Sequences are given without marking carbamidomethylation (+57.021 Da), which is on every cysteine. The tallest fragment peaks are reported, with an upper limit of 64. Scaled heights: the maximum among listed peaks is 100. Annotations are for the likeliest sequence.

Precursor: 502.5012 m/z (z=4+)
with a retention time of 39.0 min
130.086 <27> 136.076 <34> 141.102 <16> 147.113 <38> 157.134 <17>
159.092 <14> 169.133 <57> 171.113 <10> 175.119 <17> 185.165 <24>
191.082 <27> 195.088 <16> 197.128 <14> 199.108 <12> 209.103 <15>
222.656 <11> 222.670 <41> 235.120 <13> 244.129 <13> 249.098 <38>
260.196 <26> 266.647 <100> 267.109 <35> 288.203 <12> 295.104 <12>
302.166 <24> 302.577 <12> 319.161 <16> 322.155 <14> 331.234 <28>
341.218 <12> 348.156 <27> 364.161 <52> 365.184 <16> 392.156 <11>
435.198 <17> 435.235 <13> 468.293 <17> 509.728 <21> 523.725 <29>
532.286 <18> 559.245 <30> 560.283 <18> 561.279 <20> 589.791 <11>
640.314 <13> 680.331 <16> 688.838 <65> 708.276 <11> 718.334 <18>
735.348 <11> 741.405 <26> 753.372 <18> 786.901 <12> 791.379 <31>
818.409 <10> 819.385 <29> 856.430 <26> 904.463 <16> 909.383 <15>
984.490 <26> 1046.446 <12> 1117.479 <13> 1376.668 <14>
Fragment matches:
688.838  y12(2+)
364.161  internal PEH
147.113  y1
331.234  y3
130.086  y1-17
856.430  y7
741.405  y6
260.196  y2
984.490  y8
561.279  y9(2+)
560.283  internal PEHPV
468.293  y4
435.198  b4
680.331  y12-17(2+)
141.102  a2
1376.668  y12
159.092  imm W
640.314  y11(2+)
786.901  y14(2+)
589.791  y10(2+)
Possible identities: {"APEHPVPTGHQDSWHALK": "high, 99%"}
Mass error: -0.1 ppm | Explained intensity: 34% | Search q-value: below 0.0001 | Protein match: Gibberellin receptor GID1L2 (KK1_020579, A0A151UAN3) | Protein positions: 177-194 | Observed mass: 2005.976 Da | Order not shown by the fragments: A1-H4, P5-V6, S13-W14

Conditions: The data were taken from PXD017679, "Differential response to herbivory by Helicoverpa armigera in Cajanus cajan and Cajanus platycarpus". This sample is of Cajanus cajan origin. Recorded for this sample: material: leaf. The proteins had been digested by trypsin. Spectra were acquired on Q Exactive HF.